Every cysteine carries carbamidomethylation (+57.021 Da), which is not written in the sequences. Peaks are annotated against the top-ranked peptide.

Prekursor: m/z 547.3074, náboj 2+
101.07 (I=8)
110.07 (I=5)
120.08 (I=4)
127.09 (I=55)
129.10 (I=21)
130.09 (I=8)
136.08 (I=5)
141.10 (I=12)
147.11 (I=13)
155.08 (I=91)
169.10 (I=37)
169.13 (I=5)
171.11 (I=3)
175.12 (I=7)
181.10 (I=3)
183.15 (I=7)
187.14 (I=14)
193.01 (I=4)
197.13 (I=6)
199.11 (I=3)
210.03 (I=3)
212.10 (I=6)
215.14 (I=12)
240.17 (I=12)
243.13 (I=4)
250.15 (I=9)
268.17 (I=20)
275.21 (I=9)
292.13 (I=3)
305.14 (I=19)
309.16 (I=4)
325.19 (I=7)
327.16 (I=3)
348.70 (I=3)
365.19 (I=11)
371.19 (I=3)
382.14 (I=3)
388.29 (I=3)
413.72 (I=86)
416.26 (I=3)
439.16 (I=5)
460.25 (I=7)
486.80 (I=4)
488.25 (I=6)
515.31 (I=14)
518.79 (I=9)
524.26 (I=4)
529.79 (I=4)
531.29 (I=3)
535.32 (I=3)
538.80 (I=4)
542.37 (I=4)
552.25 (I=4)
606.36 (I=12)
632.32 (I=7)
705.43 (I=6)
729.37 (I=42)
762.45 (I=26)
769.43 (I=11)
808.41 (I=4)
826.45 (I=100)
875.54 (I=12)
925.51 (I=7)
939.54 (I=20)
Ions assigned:
127.09,a2
129.10,y1-H2O
130.09,y1-NH3
136.08,immonium Y
147.11,y1
155.08,b2
171.11,internal LG
240.17,a3
250.15,b3-H2O
268.17,b3
275.21,y2
292.13,internal GYA
325.19,b4
382.14,internal YAM[Oxidation]
388.29,y3
413.72,y7++
439.16,internal GYAM[Oxidation]
460.25,a5
486.80,y9-CH4SO++
488.25,b5
515.31,precursor-CH4SO++
518.79,y9++
535.32,y4
538.80,precursor-NH3++
542.37,y5-CH4SO
606.36,y5
705.43,y6-CH4SO
762.45,y7-CH4SO
769.43,y6
826.45,y7
875.54,y8-CH4SO
939.54,y8
Sequence: GPLGYAM[Oxidation]IKK 99%
Theoretical neutral mass: 1092.6002 Da; Mass error: +0.1 ppm; Share of listed intensity explained: 70%; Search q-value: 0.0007; Protein's organism: Burkholderia thailandensis; Residues whose order the peaks leave open: none

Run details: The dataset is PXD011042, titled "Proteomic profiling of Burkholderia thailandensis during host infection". The study covers Homo sapiens and Burkholderia thailandensis. Recorded for this sample: extract: total lysate (input); fraction: gel band 9. The peptides result from digestion with trypsin. Acquired on Q Exactive.